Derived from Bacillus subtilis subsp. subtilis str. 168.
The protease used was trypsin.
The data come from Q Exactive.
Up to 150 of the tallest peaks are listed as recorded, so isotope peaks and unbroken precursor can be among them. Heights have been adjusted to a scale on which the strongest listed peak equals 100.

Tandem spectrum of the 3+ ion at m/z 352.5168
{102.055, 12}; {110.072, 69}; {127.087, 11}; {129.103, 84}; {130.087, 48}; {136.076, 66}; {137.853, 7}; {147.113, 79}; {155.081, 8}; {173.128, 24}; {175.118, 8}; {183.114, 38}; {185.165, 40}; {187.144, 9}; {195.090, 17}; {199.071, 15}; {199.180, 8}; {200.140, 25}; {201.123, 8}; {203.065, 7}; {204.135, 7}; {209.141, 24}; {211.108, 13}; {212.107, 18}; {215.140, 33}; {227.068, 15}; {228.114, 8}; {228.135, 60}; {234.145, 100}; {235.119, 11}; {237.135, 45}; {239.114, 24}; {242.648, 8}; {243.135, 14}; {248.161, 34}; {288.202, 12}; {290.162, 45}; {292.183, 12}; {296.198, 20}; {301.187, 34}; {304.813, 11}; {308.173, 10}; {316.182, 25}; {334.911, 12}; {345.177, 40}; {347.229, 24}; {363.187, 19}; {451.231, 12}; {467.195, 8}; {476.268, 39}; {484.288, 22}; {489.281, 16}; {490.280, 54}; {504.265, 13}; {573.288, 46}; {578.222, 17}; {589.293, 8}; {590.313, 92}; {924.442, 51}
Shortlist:
- IEDDVHVTK - firm, 99%
Modifications: none; Explained intensity: 31%; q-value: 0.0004; Source protein: Putative dipeptidase YkvY (ykvY, O31689); Protein positions: 339-347; Residues whose order the peaks leave open: I1-E2
Matched peaks: y1-H2O+ = 129.103; y1+ = 147.113; immonium H = 110.072; y8-H2O+ = 924.442; y1-NH3+ = 130.087; y2+ = 248.161; a2+ = 215.140; y3+ = 347.229; y4+ = 484.288; b2+ = 243.135; y5++ = 292.183; int. DVHV = 451.231; immonium E = 102.055; y4++ = 242.648